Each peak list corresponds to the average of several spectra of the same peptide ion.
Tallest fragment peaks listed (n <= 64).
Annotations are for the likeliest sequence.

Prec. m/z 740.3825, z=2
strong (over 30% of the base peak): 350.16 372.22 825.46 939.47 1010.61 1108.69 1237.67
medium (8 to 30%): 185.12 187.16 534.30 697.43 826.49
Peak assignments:
ion	m/z
y7	825.46
y10	1108.69
y11	1237.67
b3	372.22
y7 isotope	826.49
Top hit: ELEVALEYADLSK (prob. 0.90)
Molecular formula: C66H106N14O24
Explained intensity: 57%
Cleavages seen: 3 of 12
Order taken from the database: E1-L2, V4-L6, E7-K13

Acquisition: Sample species: Zea mays. Peptides were fragmented with HCD. Low-resolution MS/MS; allow 0.5 m/z on fragment masses.